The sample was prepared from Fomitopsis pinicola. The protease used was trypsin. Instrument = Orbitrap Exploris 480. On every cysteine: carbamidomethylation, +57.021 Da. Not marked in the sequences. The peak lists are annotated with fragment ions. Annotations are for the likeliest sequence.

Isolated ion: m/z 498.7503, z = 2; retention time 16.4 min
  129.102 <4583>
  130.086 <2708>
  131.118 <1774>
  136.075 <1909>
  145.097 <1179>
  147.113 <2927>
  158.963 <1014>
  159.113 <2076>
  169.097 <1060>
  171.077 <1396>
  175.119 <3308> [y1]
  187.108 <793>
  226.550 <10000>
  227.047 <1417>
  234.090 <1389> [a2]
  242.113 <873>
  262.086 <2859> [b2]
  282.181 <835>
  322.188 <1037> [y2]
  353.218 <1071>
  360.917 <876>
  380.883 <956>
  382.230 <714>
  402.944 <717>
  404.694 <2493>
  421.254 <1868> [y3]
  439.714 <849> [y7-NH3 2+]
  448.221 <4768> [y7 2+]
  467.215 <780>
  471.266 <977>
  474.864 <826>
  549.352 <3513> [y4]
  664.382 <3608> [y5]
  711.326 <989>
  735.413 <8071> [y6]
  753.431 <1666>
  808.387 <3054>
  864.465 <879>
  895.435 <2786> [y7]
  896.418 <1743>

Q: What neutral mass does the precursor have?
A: 995.486 Da. Working: subtract the proton mass 1.00728 from the m/z, then multiply by 2.

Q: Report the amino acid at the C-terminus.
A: R, that is, arginine.

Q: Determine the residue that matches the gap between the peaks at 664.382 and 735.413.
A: For a gap of 71.031, the match is alanine (A), with residue mass 71.037.

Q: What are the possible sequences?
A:
  TCADKVFR: 99%